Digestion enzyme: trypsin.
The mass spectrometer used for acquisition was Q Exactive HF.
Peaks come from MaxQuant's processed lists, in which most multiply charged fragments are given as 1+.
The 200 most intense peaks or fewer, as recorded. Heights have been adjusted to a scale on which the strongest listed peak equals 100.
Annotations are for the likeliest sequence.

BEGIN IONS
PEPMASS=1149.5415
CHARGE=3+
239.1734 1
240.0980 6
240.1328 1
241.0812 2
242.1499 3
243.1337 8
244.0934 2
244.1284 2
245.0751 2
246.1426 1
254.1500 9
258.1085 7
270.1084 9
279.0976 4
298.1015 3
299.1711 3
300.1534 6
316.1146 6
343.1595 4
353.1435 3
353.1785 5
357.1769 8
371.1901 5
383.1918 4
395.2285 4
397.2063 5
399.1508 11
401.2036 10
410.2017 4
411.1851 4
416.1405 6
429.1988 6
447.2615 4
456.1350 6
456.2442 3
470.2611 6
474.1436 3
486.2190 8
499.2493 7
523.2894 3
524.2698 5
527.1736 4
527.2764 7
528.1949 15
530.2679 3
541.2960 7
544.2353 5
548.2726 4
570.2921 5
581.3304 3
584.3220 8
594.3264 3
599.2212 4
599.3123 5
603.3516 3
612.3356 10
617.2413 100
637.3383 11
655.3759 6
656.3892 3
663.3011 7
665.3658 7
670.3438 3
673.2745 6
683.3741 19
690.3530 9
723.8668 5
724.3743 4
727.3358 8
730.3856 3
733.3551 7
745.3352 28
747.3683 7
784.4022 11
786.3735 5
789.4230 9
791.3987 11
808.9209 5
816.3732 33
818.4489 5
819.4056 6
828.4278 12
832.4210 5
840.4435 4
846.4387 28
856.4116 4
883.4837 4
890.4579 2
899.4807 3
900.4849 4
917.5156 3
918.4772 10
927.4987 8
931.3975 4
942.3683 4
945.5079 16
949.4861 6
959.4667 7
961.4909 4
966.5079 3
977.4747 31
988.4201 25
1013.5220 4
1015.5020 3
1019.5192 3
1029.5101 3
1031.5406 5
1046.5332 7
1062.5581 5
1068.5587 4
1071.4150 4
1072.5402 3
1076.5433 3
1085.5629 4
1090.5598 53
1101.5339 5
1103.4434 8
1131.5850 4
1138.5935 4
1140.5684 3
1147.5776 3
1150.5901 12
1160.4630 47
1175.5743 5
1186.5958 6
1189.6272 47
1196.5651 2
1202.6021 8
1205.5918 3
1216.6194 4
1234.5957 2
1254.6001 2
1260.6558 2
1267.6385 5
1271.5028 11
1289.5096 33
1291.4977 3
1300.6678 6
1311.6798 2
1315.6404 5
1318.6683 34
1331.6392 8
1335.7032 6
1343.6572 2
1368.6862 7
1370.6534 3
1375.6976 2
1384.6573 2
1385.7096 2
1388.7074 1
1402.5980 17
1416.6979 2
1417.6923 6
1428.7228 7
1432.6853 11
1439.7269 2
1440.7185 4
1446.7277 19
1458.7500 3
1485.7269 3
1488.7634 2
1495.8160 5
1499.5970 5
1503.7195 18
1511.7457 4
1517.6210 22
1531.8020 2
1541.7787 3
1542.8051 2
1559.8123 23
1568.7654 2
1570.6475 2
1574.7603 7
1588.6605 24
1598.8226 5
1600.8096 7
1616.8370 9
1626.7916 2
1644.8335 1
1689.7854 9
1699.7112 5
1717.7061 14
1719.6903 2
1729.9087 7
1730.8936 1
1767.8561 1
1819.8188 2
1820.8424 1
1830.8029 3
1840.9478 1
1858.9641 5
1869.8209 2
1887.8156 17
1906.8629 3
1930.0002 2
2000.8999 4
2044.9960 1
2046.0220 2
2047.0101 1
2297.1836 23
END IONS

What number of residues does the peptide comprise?
It has 32 residues.

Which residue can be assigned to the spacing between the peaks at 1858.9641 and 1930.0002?
Gap 71.0361: alanine (A), residue mass 71.0371.

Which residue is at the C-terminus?
Alanine [A].

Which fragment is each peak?
617.2413 [y6+]; 745.3352 [y7+]; 816.3732 [y8+]; 931.3975 [y9+]; 988.4201 [y10+]; 1103.4434 [y11+]; 1160.4630 [y12+]; 1289.5096 [y13+]; 1402.5980 [y14+]; 1517.6210 [y15+]; 1588.6605 [y16+]; 1717.7061 [y17+]; 1830.8029 [y18+]; 1887.8156 [y19+]; 2000.8999 [y20+]; 401.2036 [b4+]; 548.2726 [b5+]; 663.3011 [b6+]; 791.3987 [b7+]; 977.4747 [b8+]; 1090.5598 [b9+]; 1189.6272 [b10+]; 1318.6683 [b11+]; 1446.7277 [b12+]; 723.8668 [b12++]; 1559.8123 [b13+]; 1616.8370 [b14+]; 808.9209 [b14++]; 1729.9087 [b15+]; 1858.9641 [b16+]; 1930.0002 [b17+]; 1271.5028 [y13-H2O+]; 1570.6475 [y16-H2O+]; 1699.7112 [y17-H2O+]; 254.1500 [b3-H2O+]; 383.1918 [b4-H2O+]; 959.4667 [b8-H2O+]; 1072.5402 [b9-H2O+]; 1300.6678 [b11-H2O+]; 1428.7228 [b12-H2O+]; 1598.8226 [b14-H2O+]; 1840.9478 [b16-H2O+]; 1062.5581 [a9+]; 240.0980 [int EQ-H2O]; 242.1499 [int QL]; 243.1337 [int IE]; 244.0934 [int GDA]; 244.1284 [int DK]; 245.0751 [int DE]; 258.1085 [int EQ]; 270.1084 [int PGD]; 298.1015 [int EAD-H2O]; 299.1711 [int QLG]; 300.1534 [int GLE]; 316.1146 [int EAD]; 357.1769 [int VEQ]; 371.1901 [int EQL]; 399.1508 [int PGDE]; 429.1988 [int LEAD]; 470.2611 [int IVEQ]; 528.1949 [int PGDEE]; 724.3743 [b12++ M+1]

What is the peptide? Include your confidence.
ASIEFDKWIVEQLGLEADIEGDGDAKPGDEEA [confident]

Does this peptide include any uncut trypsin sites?
n = 1; after K7.